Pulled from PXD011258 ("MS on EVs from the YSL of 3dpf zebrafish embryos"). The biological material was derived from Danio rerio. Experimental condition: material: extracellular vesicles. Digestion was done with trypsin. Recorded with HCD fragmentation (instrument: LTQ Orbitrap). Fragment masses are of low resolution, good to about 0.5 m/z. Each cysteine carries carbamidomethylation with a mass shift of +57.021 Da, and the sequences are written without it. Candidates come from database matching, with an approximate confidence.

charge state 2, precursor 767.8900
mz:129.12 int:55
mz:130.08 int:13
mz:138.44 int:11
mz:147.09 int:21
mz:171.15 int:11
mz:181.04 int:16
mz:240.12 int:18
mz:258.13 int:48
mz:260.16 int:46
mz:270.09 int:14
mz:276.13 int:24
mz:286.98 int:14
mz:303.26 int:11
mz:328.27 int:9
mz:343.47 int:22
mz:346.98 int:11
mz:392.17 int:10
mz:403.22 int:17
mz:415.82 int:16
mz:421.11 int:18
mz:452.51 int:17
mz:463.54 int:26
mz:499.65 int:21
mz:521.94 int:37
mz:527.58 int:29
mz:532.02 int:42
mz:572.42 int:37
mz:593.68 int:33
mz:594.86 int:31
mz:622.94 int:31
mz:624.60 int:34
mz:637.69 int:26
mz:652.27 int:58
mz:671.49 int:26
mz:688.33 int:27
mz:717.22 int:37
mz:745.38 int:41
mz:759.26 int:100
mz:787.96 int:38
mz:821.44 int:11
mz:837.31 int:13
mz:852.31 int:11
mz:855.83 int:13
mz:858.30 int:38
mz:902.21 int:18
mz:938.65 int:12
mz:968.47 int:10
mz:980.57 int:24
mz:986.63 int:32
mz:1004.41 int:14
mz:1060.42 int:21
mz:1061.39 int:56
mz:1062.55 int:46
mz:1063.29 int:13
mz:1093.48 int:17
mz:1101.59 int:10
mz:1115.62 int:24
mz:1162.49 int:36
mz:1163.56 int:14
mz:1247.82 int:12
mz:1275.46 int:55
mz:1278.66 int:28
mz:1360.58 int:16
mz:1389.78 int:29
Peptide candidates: {"TRDTAGDASESALLK": "99%"}
PTMs: none
Mass error: +1.3 ppm
Matched intensity: 36%
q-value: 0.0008
Protein: Sodium/potassium-transporting ATPase subunit alpha (atp1a2a, Q9DGL5)
Protein's organism: Danio rerio
Neutral mass: 1533.765 Da
Residues whose order the peaks leave open: T1-R2, A5-D7, A8-E10, S11-L13
Interpreted peaks: 129.12 y1-H2O, 147.09 y1, 240.12 b2-H2O, 258.13 b2, 260.16 y2, 717.22 b7, 759.26 prec-H2O^2, 858.30 b9-NH3, 1004.41 b10, 1061.39 y11, 1062.55 y11 iso1, 1162.49 y12, 1163.56 y12 iso1, 1275.46 b13, 1360.58 a14